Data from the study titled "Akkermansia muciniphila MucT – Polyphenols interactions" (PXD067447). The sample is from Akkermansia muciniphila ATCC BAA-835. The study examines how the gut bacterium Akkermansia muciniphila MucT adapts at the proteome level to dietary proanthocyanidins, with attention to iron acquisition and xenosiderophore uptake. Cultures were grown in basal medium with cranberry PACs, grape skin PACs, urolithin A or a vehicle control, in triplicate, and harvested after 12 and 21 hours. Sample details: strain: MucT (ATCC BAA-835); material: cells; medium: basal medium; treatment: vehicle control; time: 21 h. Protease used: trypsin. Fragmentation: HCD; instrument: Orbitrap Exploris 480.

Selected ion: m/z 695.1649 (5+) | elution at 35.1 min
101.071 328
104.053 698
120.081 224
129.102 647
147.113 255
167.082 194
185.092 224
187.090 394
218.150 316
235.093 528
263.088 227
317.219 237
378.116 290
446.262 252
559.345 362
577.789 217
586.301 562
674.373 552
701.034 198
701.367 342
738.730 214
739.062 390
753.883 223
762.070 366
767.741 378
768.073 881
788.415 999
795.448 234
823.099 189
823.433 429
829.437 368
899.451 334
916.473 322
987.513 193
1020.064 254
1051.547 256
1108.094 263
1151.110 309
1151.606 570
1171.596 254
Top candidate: MMDWAGVKGLAAKFPVRGANLSPSAQNDLEVAK (90%)
PTMs: none | Theoretical neutral mass: 3470.7803 Da | Precursor error: +2.3 ppm | Intensity explained: 81% | Backbone bonds with an ion: 15 of 32 | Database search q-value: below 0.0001 | Protein: Tetratricopeptide repeat protein (Amuc_0543, B2UP11) | Organism: Akkermansia muciniphila
Annotated peaks:
101.071	imm Q
104.053	imm M
120.081	imm F
129.102	y1-H2O
147.113	y1
167.082	int SP-H2O
185.092	int SP
218.150	y2
235.093	a2
263.088	b2
317.219	y3
378.116	b3
446.262	y4
559.345	y5
577.789	y11-NH3^2
586.301	y11^2
674.373	y6
701.034	b20^3
701.367	b20^3 M+1
738.730	b21^3
739.062	b21^3 M+1
753.883	b14^2
767.741	b22^3
768.073	b22^3 M+1
788.415	y7
899.451	y8-NH3
916.473	y8
987.513	y9
1151.110	b22^2
1151.606	b22^2 M+1
1171.596	y11